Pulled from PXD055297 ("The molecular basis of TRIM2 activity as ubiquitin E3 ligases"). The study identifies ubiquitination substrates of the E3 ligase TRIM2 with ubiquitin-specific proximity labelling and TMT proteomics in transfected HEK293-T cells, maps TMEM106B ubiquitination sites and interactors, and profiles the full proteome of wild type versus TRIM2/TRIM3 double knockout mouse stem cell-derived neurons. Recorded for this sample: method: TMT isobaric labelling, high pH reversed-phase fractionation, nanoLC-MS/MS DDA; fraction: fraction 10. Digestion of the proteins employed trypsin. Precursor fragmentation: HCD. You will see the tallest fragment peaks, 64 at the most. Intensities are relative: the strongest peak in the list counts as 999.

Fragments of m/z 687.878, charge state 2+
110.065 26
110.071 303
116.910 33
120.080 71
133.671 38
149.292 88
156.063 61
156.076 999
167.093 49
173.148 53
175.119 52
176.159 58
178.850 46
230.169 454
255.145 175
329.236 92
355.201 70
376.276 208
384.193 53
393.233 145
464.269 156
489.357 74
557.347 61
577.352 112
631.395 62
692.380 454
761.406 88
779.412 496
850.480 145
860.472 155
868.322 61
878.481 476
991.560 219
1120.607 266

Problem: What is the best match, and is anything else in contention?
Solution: (+229.16)-YAIDSVLEVH (99%)

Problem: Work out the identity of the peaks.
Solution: 110.071: imm(H), 156.076: y1+, 230.169: tag ion, 255.145: y2+, 393.233: b1+, 464.269: b2+, 577.352: b3+, 692.380: b4+, 761.406: b5-H2O+, 779.412: b5+, 850.480: a6+, 860.472: b6-H2O+, 878.481: b6+, 991.560: b7+, 1120.607: b8+

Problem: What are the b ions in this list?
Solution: b1, b2, b3, b4, b5, b6, b7 and b8.